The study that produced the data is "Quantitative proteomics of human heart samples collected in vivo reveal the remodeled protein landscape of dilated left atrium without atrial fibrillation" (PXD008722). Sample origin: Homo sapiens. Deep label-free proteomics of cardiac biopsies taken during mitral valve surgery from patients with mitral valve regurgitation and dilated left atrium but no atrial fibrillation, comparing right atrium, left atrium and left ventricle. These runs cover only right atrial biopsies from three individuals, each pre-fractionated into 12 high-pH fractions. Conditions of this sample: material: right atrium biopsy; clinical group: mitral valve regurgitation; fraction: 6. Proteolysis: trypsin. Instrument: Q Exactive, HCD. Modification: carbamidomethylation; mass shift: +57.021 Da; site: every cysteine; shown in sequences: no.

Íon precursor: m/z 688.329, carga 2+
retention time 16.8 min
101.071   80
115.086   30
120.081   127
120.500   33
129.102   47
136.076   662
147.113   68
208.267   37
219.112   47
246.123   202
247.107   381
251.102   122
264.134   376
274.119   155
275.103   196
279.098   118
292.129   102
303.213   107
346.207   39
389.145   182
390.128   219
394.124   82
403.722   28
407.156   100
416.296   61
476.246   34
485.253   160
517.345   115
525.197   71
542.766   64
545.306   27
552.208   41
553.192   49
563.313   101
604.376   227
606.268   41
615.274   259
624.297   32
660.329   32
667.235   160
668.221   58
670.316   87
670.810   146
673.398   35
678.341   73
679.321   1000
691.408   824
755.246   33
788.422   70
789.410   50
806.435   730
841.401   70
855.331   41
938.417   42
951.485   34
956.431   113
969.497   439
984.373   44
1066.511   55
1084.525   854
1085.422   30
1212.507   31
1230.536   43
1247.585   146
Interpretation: QYDYDSSTIRK - near certain
Elemental formula: C59H90N16O22 | Theoretical neutral mass: 1374.6416 Da | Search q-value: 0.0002 | Protein match: Protein Niban 1 (NIBAN1, Q9BZQ8) | Species: Homo sapiens | Observed mass: 1374.643 Da | Residues whose order the peaks leave open: none
Annotated peaks: a1 = 101.07, y1-H2O = 129.10, imm. Y = 136.08, y1 = 147.11, int YD-CO = 251.10, a2 = 264.13, b2-H2O = 274.12, b2-NH3 = 275.10, int YD = 279.10, b2 = 292.13, y2 = 303.21, y6++ = 346.21, b3-H2O = 389.15, b3-NH3 = 390.13, int DYD = 394.12, y7++ = 403.72, b3 = 407.16, y3 = 416.30, y8-H2O++ = 476.25, y8++ = 485.25, y4 = 517.35, y9++ = 542.77, b4-H2O = 552.21, b4-NH3 = 553.19, y5 = 604.38, b10-H2O++ = 606.27, b10++ = 615.27, y10++ = 624.30, b5-H2O = 667.24, b5-NH3 = 668.22, y6-H2O = 673.40, precursor-H2O++ = 679.32, y6 = 691.41, b6-NH3 = 755.25, y7-H2O = 788.42, y7-NH3 = 789.41, y7 = 806.44, y8-H2O = 951.49, y8 = 969.50, y9-H2O = 1066.51, y9 = 1084.53, b10-NH3 = 1212.51, y10 = 1247.59